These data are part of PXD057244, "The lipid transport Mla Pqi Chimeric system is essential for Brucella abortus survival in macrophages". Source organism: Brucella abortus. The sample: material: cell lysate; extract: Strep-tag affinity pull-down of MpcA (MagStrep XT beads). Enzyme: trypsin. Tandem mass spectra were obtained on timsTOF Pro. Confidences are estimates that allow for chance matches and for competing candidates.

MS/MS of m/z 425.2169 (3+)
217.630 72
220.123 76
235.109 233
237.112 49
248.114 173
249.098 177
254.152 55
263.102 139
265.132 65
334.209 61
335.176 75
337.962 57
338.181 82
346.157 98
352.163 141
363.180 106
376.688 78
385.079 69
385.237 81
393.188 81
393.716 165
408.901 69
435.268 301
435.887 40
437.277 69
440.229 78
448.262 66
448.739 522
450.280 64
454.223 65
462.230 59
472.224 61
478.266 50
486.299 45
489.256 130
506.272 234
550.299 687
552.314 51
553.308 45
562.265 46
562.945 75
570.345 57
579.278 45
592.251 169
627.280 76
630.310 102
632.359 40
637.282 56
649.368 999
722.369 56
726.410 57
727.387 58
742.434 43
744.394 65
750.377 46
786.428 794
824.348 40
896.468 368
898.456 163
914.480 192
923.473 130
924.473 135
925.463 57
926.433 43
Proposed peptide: DFPQHVDFLR [near certain, 99%]
Molecular formula: C59H84N16O16; Calculated mass: 1272.6251 Da; Explained intensity: 56%; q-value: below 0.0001; Protein match: Large ribosomal subunit protein bL25 (rplY, Q57BY2); Residues the ladder does not order: D1-F2, F8-R10
Fragment assignments:
217.630 72 n/a
220.123 76 n/a
235.109 233 a2
237.112 49 n/a
248.114 173 n/a
249.098 177 n/a
254.152 55 n/a
263.102 139 b2
265.132 65 n/a
334.209 61 n/a
335.176 75 n/a
337.962 57 n/a
338.181 82 n/a
346.157 98 n/a
352.163 141 internal-HVD
363.180 106 internal-PQH
376.688 78 n/a
385.079 69 n/a
385.237 81 n/a
393.188 81 n/a
393.716 165 y6 2+
408.901 69 n/a
435.268 301 y3
435.887 40 n/a
437.277 69 n/a
440.229 78 n/a
448.262 66 n/a
448.739 522 y7-H2O 2+
450.280 64 n/a
454.223 65 n/a
462.230 59 n/a
472.224 61 n/a
478.266 50 n/a
486.299 45 n/a
489.256 130 n/a
506.272 234 y8 2+
550.299 687 y4
552.314 51 n/a
553.308 45 n/a
562.265 46 n/a
562.945 75 n/a
570.345 57 n/a
579.278 45 n/a
592.251 169 n/a
627.280 76 n/a
630.310 102 n/a
632.359 40 n/a
637.282 56 n/a
649.368 999 y5
722.369 56 n/a
726.410 57 n/a
727.387 58 n/a
742.434 43 n/a
744.394 65 n/a
750.377 46 n/a
786.428 794 y6
824.348 40 n/a
896.468 368 y7-H2O
898.456 163 n/a
914.480 192 y7
923.473 130 n/a
924.473 135 n/a
925.463 57 n/a
926.433 43 n/a